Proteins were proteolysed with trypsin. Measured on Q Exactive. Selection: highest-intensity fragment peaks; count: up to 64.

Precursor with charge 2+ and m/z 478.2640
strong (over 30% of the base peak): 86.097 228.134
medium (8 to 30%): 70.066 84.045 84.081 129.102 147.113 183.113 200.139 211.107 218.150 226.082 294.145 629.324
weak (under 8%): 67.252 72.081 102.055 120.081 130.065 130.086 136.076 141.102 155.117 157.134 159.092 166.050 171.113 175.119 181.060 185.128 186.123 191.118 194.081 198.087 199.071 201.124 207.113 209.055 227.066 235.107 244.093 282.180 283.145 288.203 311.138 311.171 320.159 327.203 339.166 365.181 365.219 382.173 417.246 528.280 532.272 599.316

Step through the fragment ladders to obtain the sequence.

A neutral mass of 954.513 Da follows from the precursor at m/z 478.2640 with charge 2+.

y series | from C-terminus | start H2O + H+ (19.018):
y1 175.119: +156.101 = R
y2 288.203: +113.084 = L/I
y3 417.246: +129.043 = E
y4 532.272: +115.026 = D
y5 629.324: +97.052 = P
How far from the last y ion to MH+? 326.20 = an unread stretch

b-ion ladder, read starting at the N-terminus, from a single proton (1.007):
b2 228.134: +227.127 = maybe A + R, or L/I + N, or Q + V; order not shown
b3 327.203: +99.069 = V

That gives <227.127>VPDELR; these steps do not settle the rest. L is written for L/I.

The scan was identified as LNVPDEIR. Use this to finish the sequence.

LN accounts for the 227.127 gap (calc. 227.127).
Total: 954.513 Da calculated, 954.513 Da from the precursor.

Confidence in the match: confident, 99%
Labelled peaks: 70.066 imm P | 72.081 imm V | 84.045 imm E-H2O | 86.097 imm L/I | 102.055 imm E | 175.119 y1+ | 200.139 a2+ | 211.107 b2-NH3+ | 228.134 b2+ | 288.203 y2+ | 311.171 NVP internal | 327.203 b3+ | 417.246 y3+ | 532.272 y4+ | 629.324 y5+